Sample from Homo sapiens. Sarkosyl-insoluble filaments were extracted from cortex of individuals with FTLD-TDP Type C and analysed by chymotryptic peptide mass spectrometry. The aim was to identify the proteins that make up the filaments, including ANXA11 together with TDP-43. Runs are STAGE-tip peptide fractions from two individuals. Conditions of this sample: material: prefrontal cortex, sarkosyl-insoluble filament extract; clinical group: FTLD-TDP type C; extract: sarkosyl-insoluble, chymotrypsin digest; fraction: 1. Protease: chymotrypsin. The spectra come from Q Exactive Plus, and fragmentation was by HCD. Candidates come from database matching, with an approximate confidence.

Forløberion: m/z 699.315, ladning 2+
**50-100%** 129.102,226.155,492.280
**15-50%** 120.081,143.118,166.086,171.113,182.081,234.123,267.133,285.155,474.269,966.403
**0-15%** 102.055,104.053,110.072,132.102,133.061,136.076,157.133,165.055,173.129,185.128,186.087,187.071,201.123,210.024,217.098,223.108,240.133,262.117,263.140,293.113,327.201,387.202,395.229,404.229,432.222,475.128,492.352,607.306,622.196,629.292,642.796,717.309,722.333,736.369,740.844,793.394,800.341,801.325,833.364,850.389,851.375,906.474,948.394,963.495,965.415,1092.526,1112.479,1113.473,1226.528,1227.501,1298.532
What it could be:
#1 VANFDEN(+0.98)DPKTF (confident)
PTMs: deamidation on N7
Molecular formula: C62H88N14O23
Calculated monoisotopic mass: 1396.6147 Da
Source protein: Rab GDP dissociation inhibitor alpha (GDI1, P31150)
Residues: 147-158
Species: Homo sapiens
Observed mass: 1396.615 Da
Ions assigned: 492.28 y4, 226.16 PK internal, 171.11 b2, 285.16 b3, 234.12 NF-CO internal, 143.12 a2, 120.08 immonium F, 966.40 y8, 267.13 y2, 474.27 y4-H2O, 166.09 y1, 327.20 PKT internal, 186.09 AN internal, 404.23 a4, 262.12 NF internal, 722.33 y6, 851.38 y7, 102.06 immonium E, 1113.47 y9, 475.13 DEN(+0.98)D internal, 607.31 y5, 432.22 b4, 395.23 y3, 948.39 y8-H2O, 833.36 y7-H2O